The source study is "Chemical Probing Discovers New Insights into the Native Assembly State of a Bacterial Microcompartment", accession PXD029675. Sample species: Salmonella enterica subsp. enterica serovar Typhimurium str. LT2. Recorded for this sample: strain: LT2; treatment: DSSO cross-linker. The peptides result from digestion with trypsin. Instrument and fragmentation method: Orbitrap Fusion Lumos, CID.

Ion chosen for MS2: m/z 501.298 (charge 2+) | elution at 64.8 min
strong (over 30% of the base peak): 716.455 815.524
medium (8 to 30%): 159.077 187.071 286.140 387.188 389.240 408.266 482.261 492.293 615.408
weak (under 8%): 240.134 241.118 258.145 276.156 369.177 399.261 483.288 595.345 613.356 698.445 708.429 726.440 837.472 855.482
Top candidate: DAVTLLLEK
How sure: confident, 99%
Modifications: none
Molecular formula: C45H80N10O15
Intensity explained: 97%
Backbone bonds with an ion: 6 of 8
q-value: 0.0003
Neutral mass: 1000.581 Da
Assignments:
  159.077 a2
  187.071 b2
  258.145 a3
  276.156 y2
  286.140 b3
  369.177 b4-H2O
  387.188 b4
  389.240 y3
  399.261 y7-H2O++
  408.266 y7++
  482.261 b5-H2O
  492.293 prec-H2O++
  595.345 b6-H2O
  613.356 b6
  615.408 y5
  698.445 y6-H2O
  708.429 b7-H2O
  716.455 y6
  726.440 b7
  815.524 y7
  837.472 b8-H2O
  855.482 b8